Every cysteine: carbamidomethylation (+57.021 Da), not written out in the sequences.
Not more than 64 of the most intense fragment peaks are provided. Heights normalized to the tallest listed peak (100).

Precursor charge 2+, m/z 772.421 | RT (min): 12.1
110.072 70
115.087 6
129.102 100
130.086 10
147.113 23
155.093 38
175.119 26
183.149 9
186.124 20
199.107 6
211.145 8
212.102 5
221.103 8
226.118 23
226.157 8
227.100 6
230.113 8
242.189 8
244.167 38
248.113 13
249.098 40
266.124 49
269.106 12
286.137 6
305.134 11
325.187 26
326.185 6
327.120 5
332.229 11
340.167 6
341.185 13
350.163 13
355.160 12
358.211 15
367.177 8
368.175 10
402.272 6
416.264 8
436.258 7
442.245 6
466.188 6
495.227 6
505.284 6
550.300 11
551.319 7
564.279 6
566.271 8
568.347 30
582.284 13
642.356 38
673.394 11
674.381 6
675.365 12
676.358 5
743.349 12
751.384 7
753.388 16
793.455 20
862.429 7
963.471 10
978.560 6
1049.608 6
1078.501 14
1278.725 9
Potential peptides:
- HQTQAGKPQPLNPK (0.99)
Theoretical neutral mass: 1542.8267 Da | Bond coverage: 9 of 13 | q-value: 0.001 | Protein: Beta-crystallin B2 (Crybb2, P62696) | Location: 5-18 | Species: Mus musculus | Neutral mass: 1542.827 Da
Peak identities:
y1-H2O 129.102
H immonium 110.072
b2 266.124
b2-NH3 249.098
y2 244.167
y5 568.347
int(PLN) 325.187
y1 147.113
y7 793.455
y3 358.211
b2-H2O 248.113
y3-NH3 341.185
int(PQPLN) 550.300
y1-NH3 130.086
y12 1278.725
b5 566.271
y2-H2O 226.157
b3 367.177
y5-NH3 551.319
b7 751.384
int(PQPL) 436.258
b4 495.227
y9 978.560
y10 1049.608

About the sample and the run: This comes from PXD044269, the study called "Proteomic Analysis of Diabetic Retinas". Sample organism: Mus musculus. Retina lysates in T-PER, SDS-PAGE with lanes cut into 3 fractions, in-gel trypsin digestion; nano-LC on a C18 column coupled to a Q Exactive HF-X, top-18 data-dependent MS2. Recorded for this sample: strain: C57BL/6J; material: retina; extract: global proteome (no glycan enrichment). The digesting enzyme was trypsin. Fragmentation: HCD.